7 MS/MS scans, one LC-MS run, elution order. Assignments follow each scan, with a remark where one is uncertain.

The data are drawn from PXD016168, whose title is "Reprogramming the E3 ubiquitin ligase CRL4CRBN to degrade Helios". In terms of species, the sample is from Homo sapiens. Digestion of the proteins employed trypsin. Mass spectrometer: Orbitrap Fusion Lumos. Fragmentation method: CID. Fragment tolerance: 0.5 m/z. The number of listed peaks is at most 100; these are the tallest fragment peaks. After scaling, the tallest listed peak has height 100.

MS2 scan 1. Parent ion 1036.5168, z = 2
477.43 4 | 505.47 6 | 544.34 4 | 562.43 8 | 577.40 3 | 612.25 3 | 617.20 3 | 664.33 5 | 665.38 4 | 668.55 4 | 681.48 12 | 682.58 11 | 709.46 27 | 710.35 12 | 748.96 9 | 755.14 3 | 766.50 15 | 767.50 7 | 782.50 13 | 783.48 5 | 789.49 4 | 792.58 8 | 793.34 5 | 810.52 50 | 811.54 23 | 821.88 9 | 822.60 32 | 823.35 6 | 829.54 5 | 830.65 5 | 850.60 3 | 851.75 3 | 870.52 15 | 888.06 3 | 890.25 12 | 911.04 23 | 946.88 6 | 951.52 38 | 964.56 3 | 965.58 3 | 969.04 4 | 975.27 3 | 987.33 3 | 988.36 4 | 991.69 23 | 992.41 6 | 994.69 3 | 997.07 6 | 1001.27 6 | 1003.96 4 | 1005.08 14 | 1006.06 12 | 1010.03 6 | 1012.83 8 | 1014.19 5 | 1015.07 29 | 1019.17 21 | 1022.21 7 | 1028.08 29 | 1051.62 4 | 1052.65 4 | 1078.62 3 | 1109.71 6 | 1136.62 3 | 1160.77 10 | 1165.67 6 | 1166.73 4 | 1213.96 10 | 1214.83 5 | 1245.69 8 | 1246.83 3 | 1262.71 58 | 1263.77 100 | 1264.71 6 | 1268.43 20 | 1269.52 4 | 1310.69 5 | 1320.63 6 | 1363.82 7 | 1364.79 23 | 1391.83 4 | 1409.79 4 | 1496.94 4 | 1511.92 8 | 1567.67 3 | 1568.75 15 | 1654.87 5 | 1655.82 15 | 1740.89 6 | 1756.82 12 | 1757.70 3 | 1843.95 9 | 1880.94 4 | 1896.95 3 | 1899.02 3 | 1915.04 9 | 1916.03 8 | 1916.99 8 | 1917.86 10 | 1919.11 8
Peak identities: 577.40 is y5, 664.33 is y6, 850.60 is y8, 994.69 is y10, 1051.62 is y11, 1165.67 is y13, 1262.71 is y14, 1363.82 is y15, 1654.87 is y18, 505.47 is b3, 562.43 is b4, 709.46 is b5, 810.52 is b6, 964.56 is b8, 1078.62 is b10, 1245.69 is y14-NH3, 544.34 is b4-H2O, 792.58 is b6-H2O, 477.43 is a3, 681.48 is a5, 782.50 is a6, 710.35 is b5 isotope, 811.54 is b6 isotope, 1166.73 is y13 isotope, 1246.83 is y14-NH3 isotope
Potential peptides:
1. (+229.16)-STSGFTPGGGGSSVSMIASR - 99%
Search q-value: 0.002

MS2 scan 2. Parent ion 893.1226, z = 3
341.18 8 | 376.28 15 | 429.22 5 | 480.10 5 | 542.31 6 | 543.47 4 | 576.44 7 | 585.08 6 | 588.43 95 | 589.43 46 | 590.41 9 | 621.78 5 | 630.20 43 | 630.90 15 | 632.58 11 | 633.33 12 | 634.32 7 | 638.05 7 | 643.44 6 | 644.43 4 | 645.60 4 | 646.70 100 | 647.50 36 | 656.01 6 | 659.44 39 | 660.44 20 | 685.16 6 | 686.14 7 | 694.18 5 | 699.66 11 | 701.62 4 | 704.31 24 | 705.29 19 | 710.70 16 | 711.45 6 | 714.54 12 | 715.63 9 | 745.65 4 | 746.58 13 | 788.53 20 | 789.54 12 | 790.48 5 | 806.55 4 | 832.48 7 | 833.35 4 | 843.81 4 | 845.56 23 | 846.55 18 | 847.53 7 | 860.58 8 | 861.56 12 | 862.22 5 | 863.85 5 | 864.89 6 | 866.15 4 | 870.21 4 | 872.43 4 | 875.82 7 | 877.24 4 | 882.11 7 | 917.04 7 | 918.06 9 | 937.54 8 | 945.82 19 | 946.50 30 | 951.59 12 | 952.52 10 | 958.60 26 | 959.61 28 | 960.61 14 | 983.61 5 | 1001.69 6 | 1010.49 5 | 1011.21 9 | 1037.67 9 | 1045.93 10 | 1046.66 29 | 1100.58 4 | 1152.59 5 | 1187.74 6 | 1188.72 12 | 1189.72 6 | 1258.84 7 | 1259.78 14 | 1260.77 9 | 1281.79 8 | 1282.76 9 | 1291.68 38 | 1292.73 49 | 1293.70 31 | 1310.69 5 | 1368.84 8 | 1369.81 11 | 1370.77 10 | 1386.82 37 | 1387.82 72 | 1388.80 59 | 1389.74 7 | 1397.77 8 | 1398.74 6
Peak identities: 376.28 is y1, 588.43 is y3, 659.44 is y4, 788.53 is y5, 951.59 is y6, 1291.68 is y9, 646.70 is y9 2+, 710.70 is y10 2+, 860.58 is y13 2+, 917.04 is y14 2+, 643.44 is b4, 714.54 is b5, 845.56 is b6, 958.60 is b7, 1187.74 is b9, 1258.84 is b10, 630.20 is b10 2+, 1386.82 is b11, 945.82 is b15 2+, 1045.93 is b17 2+, 1369.81 is b11-NH3, 589.43 is y3 isotope, 660.44 is y4 isotope, 789.54 is y5 isotope, 1370.77 is b11-NH3 isotope
Potential peptides:
1. (+229.16)-TLAQAMLNN(+0.98)AQPDQYEAPDK(+229.16) - 45%
2. (+229.16)-TLAQAMLN(+0.98)NAQPDQYEAPDK(+229.16) - 45%

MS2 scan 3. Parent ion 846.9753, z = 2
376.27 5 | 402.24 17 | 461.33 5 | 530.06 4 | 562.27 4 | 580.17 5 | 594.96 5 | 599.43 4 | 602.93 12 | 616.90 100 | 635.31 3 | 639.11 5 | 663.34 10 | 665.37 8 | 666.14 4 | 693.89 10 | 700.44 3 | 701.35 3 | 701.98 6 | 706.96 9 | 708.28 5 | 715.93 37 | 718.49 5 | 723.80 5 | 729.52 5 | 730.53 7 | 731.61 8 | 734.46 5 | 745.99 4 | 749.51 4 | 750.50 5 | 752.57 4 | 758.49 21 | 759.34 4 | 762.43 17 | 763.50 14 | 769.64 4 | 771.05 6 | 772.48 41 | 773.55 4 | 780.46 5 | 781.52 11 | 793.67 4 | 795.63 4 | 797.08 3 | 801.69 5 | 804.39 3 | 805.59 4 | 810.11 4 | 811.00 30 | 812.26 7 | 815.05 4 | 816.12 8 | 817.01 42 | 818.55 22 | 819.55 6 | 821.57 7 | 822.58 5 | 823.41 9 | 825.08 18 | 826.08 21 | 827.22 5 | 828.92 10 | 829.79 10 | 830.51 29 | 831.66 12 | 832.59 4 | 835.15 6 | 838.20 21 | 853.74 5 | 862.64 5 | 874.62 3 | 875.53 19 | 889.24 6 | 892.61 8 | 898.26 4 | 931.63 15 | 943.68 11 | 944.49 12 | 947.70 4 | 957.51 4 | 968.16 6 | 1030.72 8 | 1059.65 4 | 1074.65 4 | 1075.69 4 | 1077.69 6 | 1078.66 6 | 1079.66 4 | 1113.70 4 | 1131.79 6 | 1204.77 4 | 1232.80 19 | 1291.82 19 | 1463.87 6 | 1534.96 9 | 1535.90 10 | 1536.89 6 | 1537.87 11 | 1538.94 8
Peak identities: 461.33 is y4, 818.55 is y5, 931.63 is y6, 1030.72 is y7, 1131.79 is y8, 1291.82 is y9, 402.24 is b2, 562.27 is b3, 663.34 is b4, 762.43 is b5, 875.53 is b6, 1232.80 is b7, 616.90 is b7 2+, 715.93 is b9 2+, 772.48 is b10 2+, 1113.70 is y8-H2O, 635.31 is a4, 734.46 is a5, 1204.77 is a7, 838.20 is precursor-H2O 2+, 819.55 is y5 isotope
Potential peptides:
1. (+229.16)-GDC(+57.02)TVLK(+229.16)PTLM - 99%
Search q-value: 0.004

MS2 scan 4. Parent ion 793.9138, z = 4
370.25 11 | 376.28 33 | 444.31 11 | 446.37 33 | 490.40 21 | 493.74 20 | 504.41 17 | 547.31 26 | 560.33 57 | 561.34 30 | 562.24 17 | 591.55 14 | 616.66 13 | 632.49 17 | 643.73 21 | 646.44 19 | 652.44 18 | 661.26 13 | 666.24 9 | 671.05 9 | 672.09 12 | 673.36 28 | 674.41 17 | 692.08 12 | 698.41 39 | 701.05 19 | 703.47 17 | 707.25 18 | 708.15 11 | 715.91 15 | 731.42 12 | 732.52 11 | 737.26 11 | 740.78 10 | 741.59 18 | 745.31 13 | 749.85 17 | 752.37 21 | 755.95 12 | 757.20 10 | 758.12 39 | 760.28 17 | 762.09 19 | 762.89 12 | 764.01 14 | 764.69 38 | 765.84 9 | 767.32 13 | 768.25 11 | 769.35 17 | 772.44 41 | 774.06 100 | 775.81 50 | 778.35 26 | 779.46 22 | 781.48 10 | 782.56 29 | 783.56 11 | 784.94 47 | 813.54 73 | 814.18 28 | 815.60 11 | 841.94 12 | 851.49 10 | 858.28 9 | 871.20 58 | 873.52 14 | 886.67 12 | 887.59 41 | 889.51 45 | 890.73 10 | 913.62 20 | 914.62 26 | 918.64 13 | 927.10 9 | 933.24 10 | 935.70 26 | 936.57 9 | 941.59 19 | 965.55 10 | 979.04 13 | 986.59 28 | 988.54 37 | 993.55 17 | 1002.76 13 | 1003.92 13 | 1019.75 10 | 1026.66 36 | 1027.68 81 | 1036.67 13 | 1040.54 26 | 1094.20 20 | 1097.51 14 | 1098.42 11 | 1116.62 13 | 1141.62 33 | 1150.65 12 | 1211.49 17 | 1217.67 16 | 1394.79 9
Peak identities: 376.28 is y1, 504.41 is y2, 632.49 is y3, 873.52 is y5, 701.05 is y10 2+, 813.54 is y13 2+, 871.20 is y14 2+, 935.70 is y15 2+, 979.04 is y16 2+, 1036.67 is y17 2+, 703.47 is b5, 887.59 is b7, 851.49 is b15 2+, 993.55 is b18 2+, 1150.65 is b21 2+, 1141.62 is b21-H2O 2+, 986.59 is y6 or b8, 1094.20 is y18 2+ or b20 2+
Potential peptides:
1. (+229.16)-SN(+0.98)GTIALVDDSEDPGANVSNIQLQQK(+229.16) - 90%
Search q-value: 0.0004

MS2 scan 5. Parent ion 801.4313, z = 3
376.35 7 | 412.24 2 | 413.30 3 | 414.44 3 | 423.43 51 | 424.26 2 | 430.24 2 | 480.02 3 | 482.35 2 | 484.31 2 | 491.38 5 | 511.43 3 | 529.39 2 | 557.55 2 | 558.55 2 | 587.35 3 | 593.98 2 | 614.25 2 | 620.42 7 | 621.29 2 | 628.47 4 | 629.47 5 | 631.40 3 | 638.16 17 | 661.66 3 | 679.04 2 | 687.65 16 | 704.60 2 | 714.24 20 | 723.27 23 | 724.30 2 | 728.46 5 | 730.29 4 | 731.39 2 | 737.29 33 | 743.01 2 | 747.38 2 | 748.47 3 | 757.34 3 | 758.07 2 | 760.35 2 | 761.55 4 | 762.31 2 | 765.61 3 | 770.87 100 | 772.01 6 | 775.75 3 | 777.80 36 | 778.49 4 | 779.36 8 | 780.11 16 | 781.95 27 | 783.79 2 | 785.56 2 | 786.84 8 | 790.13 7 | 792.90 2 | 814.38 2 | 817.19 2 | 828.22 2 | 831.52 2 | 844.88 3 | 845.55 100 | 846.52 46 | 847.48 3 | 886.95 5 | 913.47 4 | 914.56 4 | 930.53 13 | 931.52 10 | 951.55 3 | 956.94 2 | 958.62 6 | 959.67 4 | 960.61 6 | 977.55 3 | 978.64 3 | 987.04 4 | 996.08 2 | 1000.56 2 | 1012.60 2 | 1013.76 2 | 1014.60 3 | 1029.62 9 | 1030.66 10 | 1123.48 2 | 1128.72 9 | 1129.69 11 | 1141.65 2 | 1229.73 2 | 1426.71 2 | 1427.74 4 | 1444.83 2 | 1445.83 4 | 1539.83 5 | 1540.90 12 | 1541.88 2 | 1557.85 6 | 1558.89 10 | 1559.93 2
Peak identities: 376.35 is y1, 491.38 is y2, 620.42 is y3, 748.47 is y4, 845.55 is y5, 423.43 is y5 2+, 958.62 is y6, 587.35 is y8 2+, 638.16 is y9 2+, 687.65 is y10 2+, 737.29 is y11 2+, 413.30 is b4, 484.31 is b5, 631.40 is b6, 831.52 is b8, 930.53 is b9, 1029.62 is b10, 1128.72 is b11, 1229.73 is b12, 1444.83 is b14, 723.27 is b14 2+, 1557.85 is b15, 779.36 is b15 2+, 777.80 is y12-H2O 2+, 913.47 is b9-NH3, 1012.60 is b10-NH3, 1427.74 is b14-NH3, 714.24 is b14-H2O 2+, 1540.90 is b15-NH3, 770.87 is b15-H2O 2+, 621.29 is y3 isotope, 846.52 is y5 isotope, 931.52 is b9 isotope, 959.67 is y6 isotope, 1541.88 is b15-NH3 isotope
Potential peptides:
1. INNAAFEAVVVTNTIPQEDK(+229.16) - 99%
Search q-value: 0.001

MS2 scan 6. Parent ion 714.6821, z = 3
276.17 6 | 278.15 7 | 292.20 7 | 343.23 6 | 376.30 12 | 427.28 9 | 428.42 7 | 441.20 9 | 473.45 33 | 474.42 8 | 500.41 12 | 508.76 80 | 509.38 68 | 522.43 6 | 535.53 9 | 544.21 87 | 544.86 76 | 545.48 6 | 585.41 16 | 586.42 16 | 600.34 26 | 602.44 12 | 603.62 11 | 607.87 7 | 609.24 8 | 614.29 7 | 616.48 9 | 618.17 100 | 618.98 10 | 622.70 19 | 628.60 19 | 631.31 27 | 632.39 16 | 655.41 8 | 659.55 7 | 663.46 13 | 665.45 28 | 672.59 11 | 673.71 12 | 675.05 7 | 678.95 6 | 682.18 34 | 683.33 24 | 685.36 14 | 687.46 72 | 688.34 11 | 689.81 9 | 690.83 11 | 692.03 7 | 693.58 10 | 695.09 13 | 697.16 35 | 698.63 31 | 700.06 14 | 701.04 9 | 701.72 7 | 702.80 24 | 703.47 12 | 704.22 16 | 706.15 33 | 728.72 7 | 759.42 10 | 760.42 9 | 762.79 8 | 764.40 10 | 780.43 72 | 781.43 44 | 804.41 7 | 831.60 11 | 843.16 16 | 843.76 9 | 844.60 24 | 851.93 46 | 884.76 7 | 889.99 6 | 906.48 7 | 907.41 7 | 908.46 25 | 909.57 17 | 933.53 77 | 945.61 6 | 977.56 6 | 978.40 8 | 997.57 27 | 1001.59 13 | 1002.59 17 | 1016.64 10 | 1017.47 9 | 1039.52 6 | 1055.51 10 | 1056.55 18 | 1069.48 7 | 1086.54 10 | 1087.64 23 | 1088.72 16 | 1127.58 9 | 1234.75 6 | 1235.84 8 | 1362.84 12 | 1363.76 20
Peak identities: 278.15 is y2, 441.20 is y3, 780.43 is y6, 908.46 is y7, 1055.51 is y8, 602.44 is b3, 703.47 is b4, 831.60 is b5, 945.61 is b6, 473.45 is b6 2+, 1016.64 is b7, 1087.64 is b8, 544.21 is b8 2+, 1234.75 is b9, 618.17 is b9 2+, 1362.84 is b10, 682.18 is b10 2+, 851.93 is b13 2+, 585.41 is b3-NH3, 685.36 is b4-H2O, 535.53 is b8-H2O 2+, 781.43 is y6 isotope, 909.57 is y7 isotope, 1088.72 is b8 isotope
Potential peptides:
1. (+229.16)-MLQTQNAAFQPNQYQM - 90%
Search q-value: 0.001

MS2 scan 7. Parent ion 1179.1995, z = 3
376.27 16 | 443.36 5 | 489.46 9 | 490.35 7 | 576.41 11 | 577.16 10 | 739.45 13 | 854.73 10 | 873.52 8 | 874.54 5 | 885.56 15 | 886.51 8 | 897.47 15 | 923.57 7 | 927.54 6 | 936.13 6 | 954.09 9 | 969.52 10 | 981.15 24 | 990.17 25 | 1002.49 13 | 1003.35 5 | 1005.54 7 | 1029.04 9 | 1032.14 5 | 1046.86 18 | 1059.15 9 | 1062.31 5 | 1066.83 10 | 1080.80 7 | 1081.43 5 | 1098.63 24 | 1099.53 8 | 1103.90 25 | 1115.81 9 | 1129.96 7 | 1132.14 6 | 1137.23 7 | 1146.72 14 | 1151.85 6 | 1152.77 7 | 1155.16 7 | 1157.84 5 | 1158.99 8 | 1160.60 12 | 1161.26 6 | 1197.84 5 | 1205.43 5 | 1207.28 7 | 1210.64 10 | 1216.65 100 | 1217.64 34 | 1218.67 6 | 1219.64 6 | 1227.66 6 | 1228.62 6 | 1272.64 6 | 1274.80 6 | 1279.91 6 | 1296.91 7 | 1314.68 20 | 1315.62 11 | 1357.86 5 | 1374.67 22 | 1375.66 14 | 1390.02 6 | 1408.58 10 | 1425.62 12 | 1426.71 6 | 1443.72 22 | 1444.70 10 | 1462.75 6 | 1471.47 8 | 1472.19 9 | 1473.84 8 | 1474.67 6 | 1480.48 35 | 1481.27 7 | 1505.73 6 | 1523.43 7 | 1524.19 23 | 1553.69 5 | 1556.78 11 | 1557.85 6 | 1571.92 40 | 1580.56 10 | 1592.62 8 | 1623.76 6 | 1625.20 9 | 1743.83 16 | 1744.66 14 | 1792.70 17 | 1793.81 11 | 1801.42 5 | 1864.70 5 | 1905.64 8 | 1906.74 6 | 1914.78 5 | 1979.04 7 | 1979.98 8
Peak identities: 376.27 is y1, 489.46 is y2, 576.41 is y3, 739.45 is y4, 969.52 is y6, 1098.63 is y7, 1227.66 is y8, 1314.68 is y9, 1443.72 is y10, 1556.78 is y11, 1216.65 is y18 2+, 897.47 is b13 2+, 1046.86 is b15 2+, 1155.16 is b17 2+, 1480.48 is b22 2+, 1524.19 is b23 2+, 1425.62 is y10-H2O, 927.54 is y13-H2O 2+, 1571.92 is b24-H2O 2+, 1210.64 is y8-NH3 or b18-H2O 2+, 1099.53 is y7 isotope, 1315.62 is y9 isotope, 1444.70 is y10 isotope, 1557.85 is y11 isotope
Potential peptides:
1. (+229.16)-Q(+0.98)PC(+57.02)EEETLGTC(+57.02)EEWIESEEDDYSLK(+229.16) - 60%
2. (+229.16)-QPC(+57.02)EEETLGTC(+57.02)EEWIESEEDDYSLK(+229.16) via the M+1 peak - 30%